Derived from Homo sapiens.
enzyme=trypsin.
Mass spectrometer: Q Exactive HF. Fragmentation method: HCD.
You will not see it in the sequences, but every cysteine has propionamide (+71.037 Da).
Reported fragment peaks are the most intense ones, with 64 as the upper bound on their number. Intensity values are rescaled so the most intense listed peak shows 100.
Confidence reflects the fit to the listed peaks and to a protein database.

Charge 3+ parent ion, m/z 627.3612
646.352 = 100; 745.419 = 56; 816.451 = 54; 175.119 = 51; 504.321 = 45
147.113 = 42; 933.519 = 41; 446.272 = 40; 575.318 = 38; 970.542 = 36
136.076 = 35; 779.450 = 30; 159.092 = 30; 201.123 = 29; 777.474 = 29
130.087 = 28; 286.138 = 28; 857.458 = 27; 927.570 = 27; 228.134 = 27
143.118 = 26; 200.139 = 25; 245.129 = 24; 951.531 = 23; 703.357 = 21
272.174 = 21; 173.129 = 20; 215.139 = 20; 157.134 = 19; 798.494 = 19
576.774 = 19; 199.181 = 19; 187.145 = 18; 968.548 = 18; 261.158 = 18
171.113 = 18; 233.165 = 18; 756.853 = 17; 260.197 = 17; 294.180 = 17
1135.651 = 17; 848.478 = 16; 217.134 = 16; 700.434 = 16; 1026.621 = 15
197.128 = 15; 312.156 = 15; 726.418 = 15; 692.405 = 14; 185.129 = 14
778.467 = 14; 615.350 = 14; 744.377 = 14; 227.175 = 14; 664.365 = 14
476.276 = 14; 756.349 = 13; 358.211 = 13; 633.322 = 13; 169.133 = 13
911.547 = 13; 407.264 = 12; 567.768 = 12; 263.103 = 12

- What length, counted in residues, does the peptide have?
  It contains 18 residues.

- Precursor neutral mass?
  It is 1879.062 Da, since (m/z − 1.00728) × 3 gives that value.

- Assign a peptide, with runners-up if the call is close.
    SILHQLTASLAVAEASLR (99%)

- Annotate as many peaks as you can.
  175.119	y1
446.272	y4
575.318	y5
646.352	y6
745.419	y7
816.451	y8
201.123	b2
692.405	b6
951.531	b9
1135.651	b11
358.211	y3-NH3
911.547	y9-H2O
217.134	b4-H2O++
933.519	b9-H2O
173.129	a2

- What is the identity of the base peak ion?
  m/z 646.352 is identified as y6, representing the last 6 residues (AEASLR), charge 1+.